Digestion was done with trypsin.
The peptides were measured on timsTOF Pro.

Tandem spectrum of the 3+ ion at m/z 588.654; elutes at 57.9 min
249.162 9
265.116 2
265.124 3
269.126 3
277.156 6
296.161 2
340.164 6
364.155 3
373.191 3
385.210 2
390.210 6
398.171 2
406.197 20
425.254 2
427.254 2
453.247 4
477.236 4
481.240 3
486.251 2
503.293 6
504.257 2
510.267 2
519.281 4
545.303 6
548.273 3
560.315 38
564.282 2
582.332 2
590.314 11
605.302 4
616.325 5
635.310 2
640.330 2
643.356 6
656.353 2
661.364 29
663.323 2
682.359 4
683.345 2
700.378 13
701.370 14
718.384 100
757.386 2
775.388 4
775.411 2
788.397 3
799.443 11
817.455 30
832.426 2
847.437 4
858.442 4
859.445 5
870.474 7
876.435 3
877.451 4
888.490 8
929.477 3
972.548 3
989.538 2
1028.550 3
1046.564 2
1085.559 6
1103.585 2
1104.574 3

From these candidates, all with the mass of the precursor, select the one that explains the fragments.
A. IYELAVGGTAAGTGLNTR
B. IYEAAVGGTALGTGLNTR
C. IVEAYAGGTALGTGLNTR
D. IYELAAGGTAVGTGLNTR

D fits best. Matched b and y fragment ions: 11 for A, 11 for B, 7 for C and 16 for D.

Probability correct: 0.99
Peak assignments:
249.162  a2
277.156  b2
385.210  ELAA internal
390.210  y3
406.197  b3
477.236  YELA internal
503.293  y4
519.281  b4
560.315  y5
590.314  b5
643.356  b6-18
661.364  b6
700.378  b7-18
701.370  y7-17
718.384  b7
757.386  b8-18
775.388  b8
799.443  y8-18
817.455  y8
858.442  b9-18
870.474  y9-18
876.435  b9
888.490  y9
929.477  b10-18
989.538  y10
1028.550  b11-18
1046.564  b11
1085.559  b12-18
1103.585  b12